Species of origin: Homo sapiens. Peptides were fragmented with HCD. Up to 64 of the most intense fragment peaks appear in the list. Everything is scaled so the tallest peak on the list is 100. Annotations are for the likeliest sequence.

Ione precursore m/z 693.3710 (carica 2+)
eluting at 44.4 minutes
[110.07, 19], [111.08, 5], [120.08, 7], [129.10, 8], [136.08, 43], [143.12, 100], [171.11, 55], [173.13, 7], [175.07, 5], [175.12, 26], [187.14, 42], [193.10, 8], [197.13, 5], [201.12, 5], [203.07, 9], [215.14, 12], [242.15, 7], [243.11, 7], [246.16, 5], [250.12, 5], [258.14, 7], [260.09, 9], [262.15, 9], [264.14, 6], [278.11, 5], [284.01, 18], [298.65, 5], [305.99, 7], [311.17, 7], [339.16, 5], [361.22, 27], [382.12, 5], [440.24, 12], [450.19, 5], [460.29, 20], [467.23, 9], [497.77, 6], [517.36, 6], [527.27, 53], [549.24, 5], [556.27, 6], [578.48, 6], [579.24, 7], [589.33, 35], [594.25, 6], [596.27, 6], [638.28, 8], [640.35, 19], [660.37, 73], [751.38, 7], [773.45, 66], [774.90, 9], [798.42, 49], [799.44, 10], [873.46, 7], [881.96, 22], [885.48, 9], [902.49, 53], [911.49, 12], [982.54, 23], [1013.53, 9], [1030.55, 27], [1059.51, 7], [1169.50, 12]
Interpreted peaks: y1+ (175.12); y2+ (262.15); y3+ (361.22); y4+ (460.29); y5+ (589.33); y6+ (660.37); y7+ (773.45); y8+ (902.49); y9+ (1030.55); b2+ (171.11); b3+ (242.15); y9-NH3+ (1013.53); b4-NH3+ (339.16); b5-NH3+ (467.23); a2+ (143.12); int(NQ) (243.11)
Peptide call: GLANQELAEVVSR
Conf.: secure
Modifications: none | Formula: C58H100N18O21 | Monoisotopic mass: 1384.7310 Da | Explained intensity: 48% | From protein: Arginase-2, mitochondrial (ARG2, P78540) | Protein's organism: Homo sapiens | Neutral mass: 1384.727 Da | Order taken from the database: G1-L2